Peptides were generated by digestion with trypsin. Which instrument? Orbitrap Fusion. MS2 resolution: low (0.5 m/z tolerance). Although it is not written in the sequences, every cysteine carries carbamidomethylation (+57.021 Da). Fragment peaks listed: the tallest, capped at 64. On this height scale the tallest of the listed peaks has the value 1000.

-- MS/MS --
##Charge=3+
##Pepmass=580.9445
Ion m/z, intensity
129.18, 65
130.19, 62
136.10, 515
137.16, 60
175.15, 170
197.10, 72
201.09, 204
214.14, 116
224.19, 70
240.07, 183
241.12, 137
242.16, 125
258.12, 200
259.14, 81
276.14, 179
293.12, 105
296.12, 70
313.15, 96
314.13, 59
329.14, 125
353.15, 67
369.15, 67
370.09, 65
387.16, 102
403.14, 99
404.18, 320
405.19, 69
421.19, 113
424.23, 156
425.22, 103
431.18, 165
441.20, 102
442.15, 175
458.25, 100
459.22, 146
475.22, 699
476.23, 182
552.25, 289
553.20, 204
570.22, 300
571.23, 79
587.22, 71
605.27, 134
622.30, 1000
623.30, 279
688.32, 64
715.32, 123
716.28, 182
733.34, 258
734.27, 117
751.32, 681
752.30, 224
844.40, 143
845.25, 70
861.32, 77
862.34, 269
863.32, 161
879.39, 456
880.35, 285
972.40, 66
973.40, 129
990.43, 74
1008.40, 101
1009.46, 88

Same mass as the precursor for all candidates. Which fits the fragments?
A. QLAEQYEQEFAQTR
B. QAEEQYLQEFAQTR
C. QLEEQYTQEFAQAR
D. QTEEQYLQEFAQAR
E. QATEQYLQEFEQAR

The answer is A, QLAEQYEQEFAQTR. The b and y ions that match come to 16 for A, 11 for B, 4 for C, 2 for D and 1 for E.

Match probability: 99%
Annotated peaks: immonium Y at 136.10, y1 at 175.15, a2 at 214.14, b2-H2O at 224.19, y2-H2O at 258.12, y2 at 276.14, b3-NH3 at 296.12, b3 at 313.15, y3-NH3 at 387.16, y3 at 404.18, y3 M+1 at 405.19, b4-H2O at 424.23, b4 at 442.15, y4 at 475.22, y4 M+1 at 476.23, b5-H2O at 552.25, b5 at 570.22, b5 M+1 at 571.23, y5-NH3 at 605.27, y5 at 622.30, y5 M+1 at 623.30, b6-H2O or y11 2+ at 715.32, b6-NH3 at 716.28, b6 or b12 2+ at 733.34, y6 at 751.32, y6 M+1 at 752.30, y7-H2O at 861.32, b7 at 862.34, b7 M+1 at 863.32, y7 at 879.39, y7 M+1 at 880.35, b8-H2O at 972.40, b8-NH3 at 973.40, b8 at 990.43, y8 at 1008.40